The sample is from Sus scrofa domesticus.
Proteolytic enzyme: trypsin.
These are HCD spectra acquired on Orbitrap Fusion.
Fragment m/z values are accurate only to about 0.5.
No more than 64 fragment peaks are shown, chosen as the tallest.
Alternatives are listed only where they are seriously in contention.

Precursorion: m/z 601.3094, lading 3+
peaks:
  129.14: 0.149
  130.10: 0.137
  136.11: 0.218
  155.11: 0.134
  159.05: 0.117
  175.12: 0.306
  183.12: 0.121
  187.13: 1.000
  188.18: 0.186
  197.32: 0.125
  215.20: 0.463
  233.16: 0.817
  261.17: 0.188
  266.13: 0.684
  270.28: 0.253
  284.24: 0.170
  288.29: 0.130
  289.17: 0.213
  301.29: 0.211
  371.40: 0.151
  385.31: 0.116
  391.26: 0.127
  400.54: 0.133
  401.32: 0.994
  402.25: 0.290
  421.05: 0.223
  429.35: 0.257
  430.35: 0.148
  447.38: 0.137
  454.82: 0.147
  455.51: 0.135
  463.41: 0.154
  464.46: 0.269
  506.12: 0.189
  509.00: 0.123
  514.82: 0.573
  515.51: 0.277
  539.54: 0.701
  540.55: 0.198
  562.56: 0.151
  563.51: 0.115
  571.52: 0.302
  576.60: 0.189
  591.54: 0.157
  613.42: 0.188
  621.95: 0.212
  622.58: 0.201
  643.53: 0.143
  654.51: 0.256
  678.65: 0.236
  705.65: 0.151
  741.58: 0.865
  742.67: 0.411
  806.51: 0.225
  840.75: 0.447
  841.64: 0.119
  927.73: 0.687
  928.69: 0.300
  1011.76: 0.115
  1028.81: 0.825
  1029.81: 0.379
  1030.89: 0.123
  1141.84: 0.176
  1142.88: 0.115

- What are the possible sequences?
  EGPYLTLTSVSDHINR [confident, 99%]

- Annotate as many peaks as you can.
  136.11  immonium Y
175.12  y1
187.13  b2
284.24  b3
289.17  y2
371.40  y6²⁺
385.31  y3-NH3
421.05  y7²⁺
429.35  b4-H2O or b8-H2O²⁺
447.38  b4
464.46  y8²⁺
514.82  y9²⁺
539.54  y4
540.55  y4 13C
571.52  y10²⁺
621.95  y11²⁺
643.53  b6-H2O
654.51  y5
678.65  y12²⁺
741.58  y6
742.67  y6 13C
840.75  y7
841.64  y7 13C
927.73  y8
928.69  y8 13C
1028.81  y9
1029.81  y9 13C
1141.84  y10
1142.88  y10 13C